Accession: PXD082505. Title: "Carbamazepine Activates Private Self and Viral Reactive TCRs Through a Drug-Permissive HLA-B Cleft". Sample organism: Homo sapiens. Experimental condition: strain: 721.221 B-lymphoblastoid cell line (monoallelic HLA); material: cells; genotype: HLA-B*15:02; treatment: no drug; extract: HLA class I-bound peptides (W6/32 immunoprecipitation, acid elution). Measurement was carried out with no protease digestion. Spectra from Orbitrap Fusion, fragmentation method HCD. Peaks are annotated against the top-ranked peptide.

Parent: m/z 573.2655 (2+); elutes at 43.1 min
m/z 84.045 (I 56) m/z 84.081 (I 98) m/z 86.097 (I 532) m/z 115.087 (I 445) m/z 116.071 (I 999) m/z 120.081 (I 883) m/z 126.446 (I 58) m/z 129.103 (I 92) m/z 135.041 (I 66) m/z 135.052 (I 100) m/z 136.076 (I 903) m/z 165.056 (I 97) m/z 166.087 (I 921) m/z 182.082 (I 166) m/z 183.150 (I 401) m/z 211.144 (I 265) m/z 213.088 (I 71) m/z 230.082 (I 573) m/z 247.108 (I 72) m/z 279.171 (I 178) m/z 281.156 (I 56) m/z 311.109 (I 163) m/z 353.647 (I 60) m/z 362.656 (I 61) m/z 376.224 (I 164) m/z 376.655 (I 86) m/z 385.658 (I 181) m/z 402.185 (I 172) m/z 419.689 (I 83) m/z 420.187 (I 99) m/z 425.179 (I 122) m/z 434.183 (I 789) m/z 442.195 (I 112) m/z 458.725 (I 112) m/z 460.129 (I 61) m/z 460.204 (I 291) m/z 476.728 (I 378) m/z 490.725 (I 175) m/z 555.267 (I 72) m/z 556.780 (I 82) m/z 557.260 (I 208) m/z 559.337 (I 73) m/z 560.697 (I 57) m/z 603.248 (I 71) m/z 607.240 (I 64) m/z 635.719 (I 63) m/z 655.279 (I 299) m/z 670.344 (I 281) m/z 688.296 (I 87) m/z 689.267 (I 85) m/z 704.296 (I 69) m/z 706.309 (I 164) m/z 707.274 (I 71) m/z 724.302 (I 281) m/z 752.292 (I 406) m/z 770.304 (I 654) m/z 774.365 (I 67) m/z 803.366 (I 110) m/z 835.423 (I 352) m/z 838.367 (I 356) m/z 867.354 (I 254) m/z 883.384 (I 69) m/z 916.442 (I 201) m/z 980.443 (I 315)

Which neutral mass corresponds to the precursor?
1144.516 Da, found by subtracting 1.00728 from the m/z and multiplying the difference by 2.

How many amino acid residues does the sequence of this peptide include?
Residue count: 9.

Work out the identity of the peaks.
166.087 is y1 +F | 279.171 is y2 +L | 376.224 is y3 +P | 835.423 is y7 | 311.109 is b2 +YM(ox) | 655.279 is b5 +KSE | 770.304 is b6 +D | 385.658 is b6++ | 867.354 is b7 +P | 434.183 is b7++ | 980.443 is b8 +L | 490.725 is b8++ | 247.108 is b2-CH4SO | 706.309 is b6-CH4SO | 752.292 is b6-H2O | 376.655 is b6-H2O++ | 425.179 is b7-H2O++ | 916.442 is b8-CH4SO | 183.150 is internal PL-CO | 211.144 is internal PL | 213.088 is internal DP | 460.204 is internal KSED | 84.045 is imm(E-H2O) | 84.081 is imm(K-NH3) | 86.097 is imm(L/I) | 120.081 is imm(F) | 136.076 is imm(Y)

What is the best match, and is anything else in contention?
YM(ox)KSEDPLF
Reliability: 0.98
Could also be: none found

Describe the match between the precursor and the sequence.
By calculation the m/z is 573.2628, which means an error of +4.7 ppm.